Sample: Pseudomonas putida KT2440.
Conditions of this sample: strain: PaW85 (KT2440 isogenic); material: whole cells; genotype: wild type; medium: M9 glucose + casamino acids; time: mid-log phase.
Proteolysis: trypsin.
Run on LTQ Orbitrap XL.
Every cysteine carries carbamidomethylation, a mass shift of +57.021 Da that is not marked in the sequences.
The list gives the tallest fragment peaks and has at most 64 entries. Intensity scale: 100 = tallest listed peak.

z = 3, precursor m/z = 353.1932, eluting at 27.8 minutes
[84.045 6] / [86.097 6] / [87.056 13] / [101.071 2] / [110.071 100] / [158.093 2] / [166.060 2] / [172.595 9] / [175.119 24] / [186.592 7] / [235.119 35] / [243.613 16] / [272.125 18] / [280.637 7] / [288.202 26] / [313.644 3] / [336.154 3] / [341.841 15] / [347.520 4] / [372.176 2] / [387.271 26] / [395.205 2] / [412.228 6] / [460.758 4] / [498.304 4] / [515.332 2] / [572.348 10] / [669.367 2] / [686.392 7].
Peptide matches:
* HPHNGQVLR: 99%
PTMs: none; Molecular formula: C45H72N18O12; Theoretical neutral mass: 1056.5577 Da; Precursor error: +0.1 ppm; Matched intensity: 90%; Backbone bonds with an ion: 8 of 8; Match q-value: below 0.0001; Species: Pseudomonas putida
Annotation:
  175.119 y1
  288.202 y2
  387.271 y3
  515.332 y4
  572.348 y5
  686.392 y6
  412.228 y7++
  460.758 y8++
  235.119 b2
  372.176 b3
  186.592 b3++
  243.613 b4++
  272.125 b5++
  336.154 b6++
  158.093 y1-NH3
  498.304 y4-NH3
  669.367 y6-NH3
  347.520 precursor-NH3+++
  84.045 immonium Q-NH3
  86.097 immonium L/I
  87.056 immonium N
  101.071 immonium Q
  110.071 immonium H